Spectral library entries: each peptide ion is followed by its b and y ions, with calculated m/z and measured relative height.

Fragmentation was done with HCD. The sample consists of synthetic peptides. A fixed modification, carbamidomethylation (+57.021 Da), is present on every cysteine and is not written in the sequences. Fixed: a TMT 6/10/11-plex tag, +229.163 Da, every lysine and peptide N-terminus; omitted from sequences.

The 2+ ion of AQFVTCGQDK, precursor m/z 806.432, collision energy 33
m/z: 301.21; int: 450; ann: b1+
m/z: 376.28; int: 999; ann: y1+
m/z: 429.27; int: 509; ann: b2+
m/z: 491.30; int: 150; ann: y2+
m/z: 576.33; int: 400; ann: b3+
m/z: 619.36; int: 40; ann: y3+
m/z: 675.40; int: 280; ann: b4+
m/z: 776.45; int: 100; ann: b5+
m/z: 836.41; int: 110; ann: y5+
m/z: 936.48; int: 30; ann: b6+
m/z: 937.46; int: 220; ann: y6+
m/z: 993.50; int: 30; ann: b7+
m/z: 1036.53; int: 70; ann: y7+
m/z: 1121.56; int: 20; ann: b8+
m/z: 1183.60; int: 40; ann: y8+
m/z: 1236.59; int: 50; ann: b9+
m/z: 1311.66; int: 10; ann: y9+

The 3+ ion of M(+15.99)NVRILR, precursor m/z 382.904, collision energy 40
m/z: 175.12; int: 999; ann: y1+
m/z: 201.15; int: 10; ann: y3++
m/z: 279.20; int: 40; ann: y4++
m/z: 288.20; int: 430; ann: y2+
m/z: 328.73; int: 90; ann: y5++
m/z: 373.71; int: 30; ann: b4++
m/z: 377.21; int: 20; ann: b1+
m/z: 385.75; int: 280; ann: y6++
m/z: 401.29; int: 579; ann: y3+
m/z: 491.25; int: 40; ann: b2+
m/z: 770.50; int: 20; ann: y6+

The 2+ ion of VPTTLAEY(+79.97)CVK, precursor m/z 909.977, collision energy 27
m/z: 329.24; int: 999; ann: b1+
m/z: 376.28; int: 180; ann: y1+
m/z: 426.29; int: 20; ann: b2+
m/z: 475.34; int: 30; ann: y2+
m/z: 527.34; int: 40; ann: b3+
m/z: 628.39; int: 50; ann: b4+
m/z: 635.37; int: 30; ann: y3+
m/z: 741.47; int: 100; ann: b5+
m/z: 745.86; int: 260; ann: y10++
m/z: 812.51; int: 50; ann: b6+
m/z: 878.40; int: 80; ann: y4+
m/z: 941.55; int: 40; ann: b7+
m/z: 1007.45; int: 40; ann: y5+
m/z: 1078.48; int: 110; ann: y6+
m/z: 1191.57; int: 30; ann: y7+
m/z: 1292.62; int: 20; ann: y8+
m/z: 1393.66; int: 10; ann: y9+
m/z: 1443.68; int: 30; ann: b10+
m/z: 1490.72; int: 470; ann: y10+

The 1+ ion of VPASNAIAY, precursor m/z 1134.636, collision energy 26
m/z: 329.24; int: 669; ann: b1+
m/z: 426.29; int: 30; ann: b2+
m/z: 497.33; int: 140; ann: b3+
m/z: 584.36; int: 130; ann: b4+
m/z: 698.40; int: 240; ann: b5+
m/z: 769.44; int: 619; ann: b6+
m/z: 806.40; int: 759; ann: y8+
m/z: 882.52; int: 999; ann: b7+
m/z: 953.56; int: 699; ann: b8+

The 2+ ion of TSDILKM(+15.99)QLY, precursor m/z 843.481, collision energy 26
m/z: 295.17; int: 10; ann: y2+
m/z: 331.22; int: 120; ann: b1+
m/z: 418.25; int: 40; ann: b2+
m/z: 533.28; int: 569; ann: b3+
m/z: 558.86; int: 200; ann: b6++
m/z: 570.26; int: 20; ann: y4+
m/z: 632.37; int: 140; ann: b7++
m/z: 646.36; int: 130; ann: b4+
m/z: 696.40; int: 410; ann: b8++
m/z: 752.94; int: 999; ann: b9++
m/z: 759.45; int: 170; ann: b5+
m/z: 927.52; int: 100; ann: y5+
m/z: 1040.60; int: 100; ann: y6+
m/z: 1116.70; int: 80; ann: b6+
m/z: 1153.69; int: 280; ann: y7+
m/z: 1268.71; int: 40; ann: y8+
m/z: 1355.74; int: 70; ann: y9+

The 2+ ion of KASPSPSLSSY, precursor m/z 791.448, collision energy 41
m/z: 182.08; int: 240; ann: y1+
m/z: 269.11; int: 150; ann: y2+
m/z: 356.15; int: 20; ann: y3+
m/z: 465.29; int: 869; ann: b5++
m/z: 513.82; int: 90; ann: b6++
m/z: 557.34; int: 999; ann: b7++
m/z: 587.43; int: 440; ann: b1+
m/z: 613.88; int: 140; ann: b8++
m/z: 653.31; int: 30; ann: y6+
m/z: 657.40; int: 60; ann: b9++
m/z: 658.47; int: 300; ann: b2+
m/z: 745.50; int: 460; ann: b3+
m/z: 842.55; int: 30; ann: b4+
m/z: 929.58; int: 410; ann: b5+
m/z: 1026.63; int: 10; ann: b6+
m/z: 1113.67; int: 170; ann: b7+
m/z: 1226.75; int: 10; ann: b8+

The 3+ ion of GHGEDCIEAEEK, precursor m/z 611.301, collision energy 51
m/z: 212.63; int: 999; ann: b2++
m/z: 241.14; int: 450; ann: b3++
m/z: 287.19; int: 370; ann: b1+
m/z: 305.66; int: 470; ann: b4++
m/z: 363.17; int: 749; ann: b5++
m/z: 376.28; int: 380; ann: y1+
m/z: 424.25; int: 470; ann: b2+
m/z: 443.19; int: 60; ann: b6++
m/z: 481.27; int: 310; ann: b3+
m/z: 505.32; int: 200; ann: y2+
m/z: 610.31; int: 190; ann: b4+
m/z: 634.36; int: 90; ann: y3+
m/z: 705.40; int: 80; ann: y4+
m/z: 725.34; int: 440; ann: b5+
m/z: 834.44; int: 30; ann: y5+
m/z: 885.37; int: 30; ann: b6+

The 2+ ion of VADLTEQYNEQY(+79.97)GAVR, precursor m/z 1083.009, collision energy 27
m/z: 175.12; int: 300; ann: y1+
m/z: 274.19; int: 60; ann: y2+
m/z: 329.24; int: 340; ann: b1+
m/z: 400.28; int: 210; ann: b2+
m/z: 402.25; int: 120; ann: y4+
m/z: 515.30; int: 999; ann: b3+
m/z: 628.39; int: 220; ann: b4+
m/z: 645.28; int: 70; ann: y5+
m/z: 729.43; int: 220; ann: b5+
m/z: 773.33; int: 70; ann: y6+
m/z: 858.48; int: 220; ann: b6+
m/z: 902.38; int: 40; ann: y7+
m/z: 986.54; int: 180; ann: b7+
m/z: 1016.42; int: 170; ann: y8+
m/z: 1149.60; int: 140; ann: b8+
m/z: 1179.48; int: 140; ann: y9+
m/z: 1263.64; int: 40; ann: b9+
m/z: 1307.54; int: 60; ann: y10+
m/z: 1392.68; int: 110; ann: b10+
m/z: 1436.58; int: 100; ann: y11+
m/z: 1520.74; int: 40; ann: b11+
m/z: 1537.63; int: 120; ann: y12+
m/z: 1650.72; int: 310; ann: y13+
m/z: 1765.74; int: 40; ann: y14+
m/z: 1990.90; int: 60; ann: b15+

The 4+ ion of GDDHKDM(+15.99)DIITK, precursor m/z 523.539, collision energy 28
m/z: 239.17; int: 30; ann: y2++
m/z: 295.71; int: 30; ann: y3++
m/z: 327.66; int: 20; ann: b4++
m/z: 337.86; int: 20; ann: b5+++
m/z: 376.20; int: 90; ann: b6+++
m/z: 376.28; int: 140; ann: y1+
m/z: 402.22; int: 60; ann: b2+
m/z: 425.21; int: 80; ann: b7+++
m/z: 463.56; int: 999; ann: b8+++
m/z: 477.32; int: 649; ann: y2+
m/z: 501.25; int: 689; ann: b9+++
m/z: 506.28; int: 50; ann: b5++
m/z: 517.25; int: 40; ann: b3+
m/z: 525.64; int: 20; ann: y9+++
m/z: 538.94; int: 180; ann: b10+++
m/z: 563.80; int: 50; ann: b6++
m/z: 563.98; int: 50; ann: y10+++
m/z: 572.63; int: 20; ann: b11+++
m/z: 590.41; int: 420; ann: y3+
m/z: 637.32; int: 10; ann: b7++
m/z: 694.83; int: 100; ann: b8++
m/z: 703.49; int: 50; ann: y4+
m/z: 751.37; int: 90; ann: b9++
m/z: 807.91; int: 20; ann: b10++
m/z: 818.52; int: 20; ann: y5+

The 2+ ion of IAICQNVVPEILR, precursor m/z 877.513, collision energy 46
m/z: 175.12; int: 709; ann: y1+
m/z: 288.20; int: 110; ann: y2+
m/z: 343.25; int: 899; ann: b1+
m/z: 401.29; int: 240; ann: y3+
m/z: 414.29; int: 999; ann: b2+
m/z: 527.38; int: 539; ann: b3+
m/z: 530.33; int: 20; ann: y4+
m/z: 627.38; int: 260; ann: y5+
m/z: 687.41; int: 210; ann: b4+
m/z: 726.45; int: 70; ann: y6+
m/z: 815.46; int: 150; ann: b5+
m/z: 825.52; int: 40; ann: y7+
m/z: 929.51; int: 230; ann: b6+
m/z: 939.56; int: 40; ann: y8+
m/z: 1028.58; int: 40; ann: b7+
m/z: 1067.62; int: 30; ann: y9+
m/z: 1127.64; int: 10; ann: b8+
m/z: 1227.65; int: 40; ann: y10+
m/z: 1340.74; int: 20; ann: y11+
m/z: 1411.77; int: 40; ann: y12+

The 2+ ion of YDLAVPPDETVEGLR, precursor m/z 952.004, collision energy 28
m/z: 175.12; int: 50; ann: y1+
m/z: 345.22; int: 110; ann: y3+
m/z: 393.23; int: 90; ann: b1+
m/z: 474.27; int: 10; ann: y4+
m/z: 508.26; int: 330; ann: b2+
m/z: 556.78; int: 20; ann: y10++
m/z: 621.34; int: 140; ann: b3+
m/z: 674.38; int: 50; ann: y6+
m/z: 692.38; int: 430; ann: b4+
m/z: 791.45; int: 999; ann: b5+
m/z: 803.43; int: 190; ann: y7+
m/z: 888.50; int: 20; ann: b6+
m/z: 918.45; int: 20; ann: y8+
m/z: 1015.51; int: 40; ann: y9+
m/z: 1100.58; int: 70; ann: b8+
m/z: 1112.56; int: 839; ann: y10+
m/z: 1211.63; int: 100; ann: y11+
m/z: 1229.63; int: 10; ann: b9+
m/z: 1282.66; int: 80; ann: y12+
m/z: 1395.75; int: 130; ann: y13+
m/z: 1510.77; int: 40; ann: y14+
m/z: 1558.78; int: 20; ann: b12+

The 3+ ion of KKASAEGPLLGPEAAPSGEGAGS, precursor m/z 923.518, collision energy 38
m/z: 106.05; int: 30; ann: y1+
m/z: 163.07; int: 150; ann: y2+
m/z: 234.11; int: 20; ann: y3+
m/z: 291.13; int: 60; ann: y4+
m/z: 420.17; int: 30; ann: y5+
m/z: 472.85; int: 40; ann: b2++
m/z: 477.19; int: 50; ann: y6+
m/z: 508.37; int: 50; ann: b3++
m/z: 551.88; int: 70; ann: b4++
m/z: 564.23; int: 20; ann: y7+
m/z: 587.40; int: 140; ann: b5++
m/z: 651.92; int: 420; ann: b6++
m/z: 661.28; int: 340; ann: y8+
m/z: 680.43; int: 519; ann: b7++
m/z: 728.96; int: 270; ann: b8++
m/z: 732.32; int: 40; ann: y9+
m/z: 785.50; int: 999; ann: b9++
m/z: 842.04; int: 669; ann: b10++
m/z: 870.55; int: 579; ann: b11++
m/z: 919.08; int: 10; ann: b12++
m/z: 944.69; int: 20; ann: b2+
m/z: 983.60; int: 280; ann: b13++
m/z: 1015.72; int: 30; ann: b3+
m/z: 1019.12; int: 180; ann: b14++
m/z: 1054.64; int: 100; ann: b15++
m/z: 1102.76; int: 20; ann: b4+
m/z: 1173.79; int: 30; ann: b5+
m/z: 1302.83; int: 50; ann: b6+
m/z: 1359.86; int: 30; ann: b7+